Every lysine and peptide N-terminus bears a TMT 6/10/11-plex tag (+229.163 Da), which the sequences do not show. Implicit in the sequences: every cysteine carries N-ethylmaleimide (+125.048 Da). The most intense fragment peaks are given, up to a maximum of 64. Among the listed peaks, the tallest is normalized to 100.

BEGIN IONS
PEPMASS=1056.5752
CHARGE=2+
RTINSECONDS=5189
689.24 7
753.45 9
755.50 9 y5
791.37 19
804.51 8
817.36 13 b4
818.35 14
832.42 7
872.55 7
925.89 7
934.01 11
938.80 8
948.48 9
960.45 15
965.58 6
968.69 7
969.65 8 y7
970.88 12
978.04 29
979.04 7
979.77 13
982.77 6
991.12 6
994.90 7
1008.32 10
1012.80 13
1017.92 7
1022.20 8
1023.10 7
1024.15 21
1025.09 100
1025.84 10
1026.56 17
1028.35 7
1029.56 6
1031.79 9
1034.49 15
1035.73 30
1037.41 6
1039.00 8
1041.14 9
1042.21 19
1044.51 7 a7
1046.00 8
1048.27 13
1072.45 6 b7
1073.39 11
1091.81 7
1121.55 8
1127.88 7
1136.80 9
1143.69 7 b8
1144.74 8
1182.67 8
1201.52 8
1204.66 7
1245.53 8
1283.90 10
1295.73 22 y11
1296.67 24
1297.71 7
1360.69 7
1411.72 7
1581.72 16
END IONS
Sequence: CMLDAALATLNAHGK (0.90)
Precursor error: +4.0 ppm
Explained intensity: 9%
Backbone bonds with an ion: 4 of 14
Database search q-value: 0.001
Species: Mus musculus
Measured neutral mass: 2111.136 Da
Residues the ladder does not order: C1-D4, A5-L7, T9-L10, N11-K15

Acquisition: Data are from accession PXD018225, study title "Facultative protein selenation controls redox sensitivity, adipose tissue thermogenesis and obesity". Species: Mus musculus. Proteolysis: trypsin. Setup: LTQ Orbitrap Velos, CID. MS2 resolution: low (0.5 m/z tolerance).